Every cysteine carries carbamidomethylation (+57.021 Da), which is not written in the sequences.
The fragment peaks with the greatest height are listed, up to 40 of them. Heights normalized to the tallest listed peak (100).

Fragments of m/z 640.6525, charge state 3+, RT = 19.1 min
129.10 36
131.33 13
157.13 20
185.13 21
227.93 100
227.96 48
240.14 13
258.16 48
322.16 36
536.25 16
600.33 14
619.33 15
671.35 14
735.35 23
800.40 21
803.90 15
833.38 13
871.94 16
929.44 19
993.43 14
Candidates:
1. LAEKEEVKEEAQVDM[Oxidation]R	90%
Molecular formula: C79H134N22O31S
Mass error: +2.6 ppm
Explained intensity: 41%
Measured neutral mass: 1918.936 Da
Order not fixed by the main ion series: L1-A2, K4-K8, A11-Q12, V13-D14, M15-R16
Explained peaks:
- 258.16: y(2)-CH4SO
- 322.16: y(2)
- 735.35: y(6)
- 185.13: b(2)
- 157.13: a(2)
- 929.44: y(8)-CH4SO
- 536.25: y(4)
- 803.90: y(13)++
- 993.43: y(8)

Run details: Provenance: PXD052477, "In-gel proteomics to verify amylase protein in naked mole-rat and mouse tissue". Species in the dataset: Mus musculus and Heterocephalus glaber. The sample: extract: in-gel tryptic digest. The digest was prepared with trypsin. Which instrument and fragmentation? Orbitrap Exploris 480 and HCD.